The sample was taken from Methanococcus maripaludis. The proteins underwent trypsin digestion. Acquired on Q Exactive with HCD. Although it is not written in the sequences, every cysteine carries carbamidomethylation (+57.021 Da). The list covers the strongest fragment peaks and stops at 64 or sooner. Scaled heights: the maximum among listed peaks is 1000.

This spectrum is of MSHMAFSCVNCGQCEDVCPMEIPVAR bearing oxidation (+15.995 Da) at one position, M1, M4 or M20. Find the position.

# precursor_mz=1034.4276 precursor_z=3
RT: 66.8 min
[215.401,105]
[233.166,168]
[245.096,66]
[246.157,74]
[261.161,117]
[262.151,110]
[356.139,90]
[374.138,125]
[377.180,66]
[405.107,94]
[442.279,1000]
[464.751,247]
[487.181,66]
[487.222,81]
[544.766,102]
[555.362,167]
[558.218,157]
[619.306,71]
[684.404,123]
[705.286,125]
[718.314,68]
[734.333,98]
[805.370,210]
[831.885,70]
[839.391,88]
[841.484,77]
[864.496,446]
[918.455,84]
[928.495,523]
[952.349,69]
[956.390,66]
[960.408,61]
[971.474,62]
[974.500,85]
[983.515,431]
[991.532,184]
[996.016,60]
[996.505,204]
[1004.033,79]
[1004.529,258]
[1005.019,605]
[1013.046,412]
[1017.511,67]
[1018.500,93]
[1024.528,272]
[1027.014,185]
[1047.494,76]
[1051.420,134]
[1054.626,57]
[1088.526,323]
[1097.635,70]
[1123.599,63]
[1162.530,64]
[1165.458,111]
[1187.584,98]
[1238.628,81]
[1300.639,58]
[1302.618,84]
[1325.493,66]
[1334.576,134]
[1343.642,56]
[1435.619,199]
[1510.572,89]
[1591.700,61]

M20 fits y8^2+ at 464.751, y8 at 928.495 and y9 at 1088.526; the alternative, M4, fails to. On the basis of y8^2+ at 464.751, y8 at 928.495 and y9 at 1088.526, the site that fits is M20, not M1. The modification is assigned to M20: MSHMAFSCVNCGQCEDVCPM[+15.9949]EIPVAR.

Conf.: 0.99
Identified fragments: 246.157: y2, 356.139: b3, 374.138: PM[+15.9949]E internal, 405.107: CED internal, 442.279: y4, 464.751: y8^2+, 487.181: b4, 487.222: PM[+15.9949]EI internal, 544.766: y9^2+, 555.362: y5, 558.218: b5, 684.404: y6, 705.286: b6, 864.496: y8-64, 928.495: y8, 952.349: b8, 1024.528: y9-64, 1051.420: b9, 1088.526: y9, 1123.599: y10-64, 1165.458: b10, 1187.584: y10, 1238.628: y11-64, 1302.618: y11, 1325.493: b11, 1510.572: b13, 1591.700: y13